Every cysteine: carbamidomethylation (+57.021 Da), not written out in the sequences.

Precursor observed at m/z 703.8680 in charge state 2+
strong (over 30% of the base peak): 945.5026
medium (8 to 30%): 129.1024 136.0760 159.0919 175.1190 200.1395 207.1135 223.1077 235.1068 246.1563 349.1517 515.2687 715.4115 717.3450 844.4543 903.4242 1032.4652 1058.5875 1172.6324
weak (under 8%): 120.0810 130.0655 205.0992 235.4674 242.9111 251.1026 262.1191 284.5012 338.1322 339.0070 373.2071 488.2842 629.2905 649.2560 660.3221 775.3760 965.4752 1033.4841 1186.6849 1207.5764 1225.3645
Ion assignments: 120.0810 = F immonium | 175.1190 = y1 | 207.1135 = a2 | 235.1068 = b2 | 246.1563 = y2 | 262.1191 = FN internal | 349.1517 = b3 | 488.2842 = y4 | 715.4115 = y6 | 844.4543 = y7 | 945.5026 = y8 | 1058.5875 = y9 | 1172.6324 = y10
Peptide call: SFNITENLLEAR
Certainty: 0.99
Modifications: none | Monoisotopic mass: 1405.7201 Da | Matched intensity: 59% | Cleavages seen: 8 of 11 | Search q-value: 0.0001 | Neutral mass: 1405.721 Da

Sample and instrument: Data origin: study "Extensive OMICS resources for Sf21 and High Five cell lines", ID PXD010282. Species listed for the study: Spodoptera frugiperda and Trichoplusia ni. Sample details: strain: High Five; material: cells; extract: tryptic peptides, high pH reversed-phase prefractionated; method: MaxQuant Andromeda peak list, HCD FTMS. The peptides come from proteins digested with trypsin. Processing: isotope clusters collapsed and converted to charge 1; other peaks left as measured.